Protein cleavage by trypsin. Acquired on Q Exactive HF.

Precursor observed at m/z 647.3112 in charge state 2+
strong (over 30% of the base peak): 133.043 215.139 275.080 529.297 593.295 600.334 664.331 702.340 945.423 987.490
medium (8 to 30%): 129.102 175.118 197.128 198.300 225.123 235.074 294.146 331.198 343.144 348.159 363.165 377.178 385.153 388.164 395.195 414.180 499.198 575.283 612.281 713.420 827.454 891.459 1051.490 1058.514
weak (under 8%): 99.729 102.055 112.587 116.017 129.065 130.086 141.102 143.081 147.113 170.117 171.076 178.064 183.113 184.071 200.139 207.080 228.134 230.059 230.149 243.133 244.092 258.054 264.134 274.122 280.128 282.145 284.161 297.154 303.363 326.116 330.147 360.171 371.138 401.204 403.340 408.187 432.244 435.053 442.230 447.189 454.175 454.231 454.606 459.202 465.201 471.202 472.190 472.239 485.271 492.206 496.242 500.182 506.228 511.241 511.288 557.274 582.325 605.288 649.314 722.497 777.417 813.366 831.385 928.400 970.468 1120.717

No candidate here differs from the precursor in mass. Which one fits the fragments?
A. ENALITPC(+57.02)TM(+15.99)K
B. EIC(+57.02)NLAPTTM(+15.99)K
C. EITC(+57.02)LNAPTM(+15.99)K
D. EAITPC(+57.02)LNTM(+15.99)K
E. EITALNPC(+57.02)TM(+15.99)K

Answer: B

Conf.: 99%
What each peak is: a1 102.06; y1-H2O 129.10; y1-NH3 130.09; Imm-C(cam) 133.04; y1 147.11; a2 215.14; b2-H2O 225.12; y2-CH4SO 230.15; b2 243.13; y2 294.15; y5²⁺ 297.15; y3-CH4SO 331.20; b3-H2O 385.15; int IC(+57.02)N 388.16; y3 395.20; y4-CH4SO 432.24; int PTTM(+15.99) 447.19; int C(+57.02)NLA 459.20; y4 496.24; b4-H2O 499.20; b4-NH3 500.18; y5-CH4SO 529.30; y5-H2O 575.28; y5 593.30; y6-CH4SO 600.33; b5-H2O 612.28; y6 664.33; y7-CH4SO 713.42; y7 777.42; y8-CH4SO 827.45; y8 891.46; y9-CH4SO 987.49; y9 1051.49
Likely interfering peptide: M(+15.99)SINEPLDSDR (2+), giving y1 175.12; b2 235.07; b3 348.16; y3 377.18; y4 492.21; y5 605.29; y6 702.34; y7 831.39; y8 945.42; y9 1058.51